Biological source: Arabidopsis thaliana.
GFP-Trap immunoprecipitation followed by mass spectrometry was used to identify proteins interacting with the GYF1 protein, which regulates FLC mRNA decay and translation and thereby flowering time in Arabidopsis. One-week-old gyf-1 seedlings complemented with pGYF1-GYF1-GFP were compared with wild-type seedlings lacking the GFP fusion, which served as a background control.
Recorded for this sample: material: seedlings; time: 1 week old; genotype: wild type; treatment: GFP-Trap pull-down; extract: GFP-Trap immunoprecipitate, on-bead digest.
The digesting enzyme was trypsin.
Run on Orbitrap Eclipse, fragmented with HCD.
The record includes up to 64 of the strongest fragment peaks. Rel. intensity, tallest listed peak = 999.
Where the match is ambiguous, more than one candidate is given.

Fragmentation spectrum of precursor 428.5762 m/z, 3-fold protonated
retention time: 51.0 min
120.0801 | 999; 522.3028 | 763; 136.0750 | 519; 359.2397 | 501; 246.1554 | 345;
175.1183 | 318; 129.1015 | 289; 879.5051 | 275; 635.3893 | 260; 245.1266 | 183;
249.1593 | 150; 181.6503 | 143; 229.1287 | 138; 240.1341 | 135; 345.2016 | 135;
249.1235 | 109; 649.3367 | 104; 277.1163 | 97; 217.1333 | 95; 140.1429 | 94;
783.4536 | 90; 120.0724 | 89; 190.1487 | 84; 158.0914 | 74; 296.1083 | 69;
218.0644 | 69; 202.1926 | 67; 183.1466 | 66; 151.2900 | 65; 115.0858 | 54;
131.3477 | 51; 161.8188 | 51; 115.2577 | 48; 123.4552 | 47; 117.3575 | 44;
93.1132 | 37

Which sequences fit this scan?
FEKPFLYLAR [almost certain, 99%]

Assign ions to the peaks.
175.1183 [y1 +R], 246.1554 [y2 +A], 359.2397 [y3 +L], 522.3028 [y4 +Y], 635.3893 [y5 +L], 879.5051 [y7 +PF], 277.1163 [b2 +FE], 649.3367 [b5 +KPF], 158.0914 [y1-NH3], 229.1287 [y2-NH3], 249.1235 [a2], 217.1333 [int(PF-CO)], 245.1266 [int(PF)], 120.0801 [imm(F)], 136.0750 [imm(Y)]

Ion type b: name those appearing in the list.
b2 and b5.

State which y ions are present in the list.
y1, y2, y3, y4, y5 and y7.

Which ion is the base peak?
Ion: imm(F). m/z: 120.0801. Corresponds to the immonium ion of phenylalanine.

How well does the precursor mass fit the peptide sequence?
-0.5 ppm, based on a calculated m/z of 428.5764.